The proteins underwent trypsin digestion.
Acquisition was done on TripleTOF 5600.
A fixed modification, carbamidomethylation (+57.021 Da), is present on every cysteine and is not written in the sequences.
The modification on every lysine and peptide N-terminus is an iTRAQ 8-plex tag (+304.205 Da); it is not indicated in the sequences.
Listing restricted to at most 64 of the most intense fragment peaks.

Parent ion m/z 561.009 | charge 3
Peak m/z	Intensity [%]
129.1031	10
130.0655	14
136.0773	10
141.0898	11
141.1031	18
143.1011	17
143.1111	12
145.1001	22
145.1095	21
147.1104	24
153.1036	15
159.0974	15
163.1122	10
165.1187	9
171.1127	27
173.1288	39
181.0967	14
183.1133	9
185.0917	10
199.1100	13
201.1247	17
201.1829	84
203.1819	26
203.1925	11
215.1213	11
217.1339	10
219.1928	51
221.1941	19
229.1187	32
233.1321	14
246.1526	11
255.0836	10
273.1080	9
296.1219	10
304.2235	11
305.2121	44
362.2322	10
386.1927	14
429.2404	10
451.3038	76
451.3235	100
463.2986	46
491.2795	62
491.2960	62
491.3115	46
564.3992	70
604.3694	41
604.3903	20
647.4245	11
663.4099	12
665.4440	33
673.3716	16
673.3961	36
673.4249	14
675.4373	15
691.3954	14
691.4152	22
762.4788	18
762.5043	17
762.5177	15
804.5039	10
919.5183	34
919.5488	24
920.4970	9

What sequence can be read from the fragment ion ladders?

The precursor sits at m/z 561.009 with charge 3+, so the neutral mass is 1680.005 Da.

y ladder from the C-terminus, baseline water + proton = 19.018:
y1 451.3235: +432.3057 = K(+304.21)
y2 564.3992: +113.0757 = L/I
y3 665.4440: +101.0448 = T
y4 762.5043: +97.0603 = P
How far from the last y ion to MH+? 918.51 = residues left unassigned

Beginning at a proton (1.007), read the b ions from the N-terminus:
b1 491.2960: +490.2887 = W with the terminal +304.21
b2 604.3694: +113.0734 = L/I
b3 691.4152: +87.0458 = S
b4 804.5039: +113.0887 = L/I
b5 919.5183: +115.0144 = D

The spectrum matches WLSLDPTLK, whose calculated mass is 1680.007 Da. The masses do not tell L from I, so that choice is not read from the ladders.

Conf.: 0.99
Labelled peaks:
ion	m/z
tag ion	305.21
y(1)	451.32
a(1)	463.30
b(1)	491.30
y(2)	564.40
b(2)	604.37
a(3)	663.41
y(3)	665.44
b(3)-H2O	673.40
b(3)	691.42
y(4)	762.50
b(4)	804.50
b(5)	919.52